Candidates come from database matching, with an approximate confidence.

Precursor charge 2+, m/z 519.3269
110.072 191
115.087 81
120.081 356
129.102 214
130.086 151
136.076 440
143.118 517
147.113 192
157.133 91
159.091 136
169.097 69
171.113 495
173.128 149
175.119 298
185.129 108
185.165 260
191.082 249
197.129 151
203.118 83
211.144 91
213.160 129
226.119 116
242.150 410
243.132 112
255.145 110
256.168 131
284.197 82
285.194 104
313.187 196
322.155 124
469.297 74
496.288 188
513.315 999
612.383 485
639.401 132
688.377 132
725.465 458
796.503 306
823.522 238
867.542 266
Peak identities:
ion	m/z
y1	175.12
y4	513.32
y5	612.38
y6	725.47
y7	796.50
y8	867.54
b2	171.11
b3	242.15
b4	313.19
y4-NH3	496.29
a2	143.12
a4	285.19
internal LA-CO	157.13
internal LA	185.13
internal LV-CO	185.17
internal VP	197.13
internal LV	213.16
internal PQ	226.12
internal LAA	256.17
internal ALV	284.20
Peptide matches:
1) GLAALVPQLR (near certain, 99%)
Precursor mass error: -0.1 ppm
Explained intensity: 64%
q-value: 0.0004

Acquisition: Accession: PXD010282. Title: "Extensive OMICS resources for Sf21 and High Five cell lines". Species listed for the study: Spodoptera frugiperda and Trichoplusia ni. Experimental condition: strain: Sf21; material: cells; extract: tryptic peptides, high pH reversed-phase prefractionated; method: MaxQuant Andromeda peak list, HCD FTMS. The protein sample was treated with trypsin for digestion. The software merged each recognised isotope cluster into one peak at charge 1.